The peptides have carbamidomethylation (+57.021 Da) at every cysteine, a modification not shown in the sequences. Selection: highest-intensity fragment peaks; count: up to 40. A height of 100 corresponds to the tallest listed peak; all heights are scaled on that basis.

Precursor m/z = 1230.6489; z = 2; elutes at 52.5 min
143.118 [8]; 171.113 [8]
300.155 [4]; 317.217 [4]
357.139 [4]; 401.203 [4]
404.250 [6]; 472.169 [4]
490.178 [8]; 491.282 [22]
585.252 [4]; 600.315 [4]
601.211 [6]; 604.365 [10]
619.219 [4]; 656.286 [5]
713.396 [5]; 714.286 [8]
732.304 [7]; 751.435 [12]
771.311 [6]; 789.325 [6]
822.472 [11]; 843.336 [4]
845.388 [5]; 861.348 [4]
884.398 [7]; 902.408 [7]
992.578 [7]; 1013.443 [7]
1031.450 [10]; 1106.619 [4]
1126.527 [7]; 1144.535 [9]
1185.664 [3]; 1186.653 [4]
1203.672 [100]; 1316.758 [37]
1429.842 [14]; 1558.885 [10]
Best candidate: GIETGSEDLEILPNGLAFISSGLK (firm)
Mods: none
Theoretical neutral mass: 2459.2795 Da
Intensity explained: 84%
Bond coverage: 16 of 23
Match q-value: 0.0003
Protein's organism: Homo sapiens
Precursor neutral mass: 2459.283 Da
Order not fixed by the main ion series: G1-I2, G5-D8, G15-L16, G22-K24
Annotated peaks:
- 317.217: y3
- 404.250: y4
- 491.282: y5
- 604.365: y6
- 751.435: y7
- 822.472: y8
- 992.578: y10
- 1106.619: y11
- 1203.672: y12
- 1316.758: y13
- 1429.842: y14
- 1558.885: y15
- 171.113: b2
- 300.155: b3
- 401.203: b4
- 789.325: b8
- 902.408: b9
- 1031.450: b10
- 1144.535: b11
- 1185.664: y12-18
- 1186.653: y12-17
- 656.286: b7-18
- 771.311: b8-18
- 884.398: b9-18
- 1013.443: b10-18
- 1126.527: b11-18
- 143.118: a2
- 600.315: internal-PNGLAF

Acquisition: The sample was sourced from Homo sapiens. Recorded for this sample: material: HDL from plasma; clinical group: healthy control (potential kidney donor). Protease used: trypsin. The mass spectrometer used for acquisition was Q Exactive.